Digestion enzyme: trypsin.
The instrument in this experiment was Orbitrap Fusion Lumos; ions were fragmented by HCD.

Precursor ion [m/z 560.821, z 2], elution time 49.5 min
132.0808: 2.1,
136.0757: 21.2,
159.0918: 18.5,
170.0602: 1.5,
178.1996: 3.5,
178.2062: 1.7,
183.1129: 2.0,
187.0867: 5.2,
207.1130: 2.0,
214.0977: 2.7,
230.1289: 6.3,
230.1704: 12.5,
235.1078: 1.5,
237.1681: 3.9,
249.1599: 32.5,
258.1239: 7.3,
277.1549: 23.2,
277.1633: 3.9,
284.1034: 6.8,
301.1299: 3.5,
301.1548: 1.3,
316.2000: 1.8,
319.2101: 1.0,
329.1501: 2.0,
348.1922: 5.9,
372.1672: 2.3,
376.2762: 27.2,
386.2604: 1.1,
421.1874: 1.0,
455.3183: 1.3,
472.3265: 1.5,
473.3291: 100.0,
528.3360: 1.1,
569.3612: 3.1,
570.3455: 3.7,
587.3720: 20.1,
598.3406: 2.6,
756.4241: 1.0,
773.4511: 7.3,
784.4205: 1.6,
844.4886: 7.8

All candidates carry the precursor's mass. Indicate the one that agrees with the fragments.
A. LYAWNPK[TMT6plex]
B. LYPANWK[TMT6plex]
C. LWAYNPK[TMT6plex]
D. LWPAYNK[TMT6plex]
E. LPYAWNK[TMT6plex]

Select A (LYAWNPK[TMT6plex]).

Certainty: firm
Peak identities: 473.3291 y2; 249.1599 a2; 376.2762 y1; 277.1549 b2; 136.0757 Imm-Y; 587.3720 y3; 159.0918 Imm-W; 230.1704 intact tag; 844.4886 y5; 258.1239 int AW; 773.4511 y4; 230.1289 int AW-CO; 348.1922 b3; 570.3455 y3-NH3; 301.1299 int WN; 569.3612 y3-H2O; 372.1672 int AWN; 207.1130 int YA-CO; 235.1078 int YA; 455.3183 y2-H2O; 756.4241 y4-NH3; 421.1874 int YAW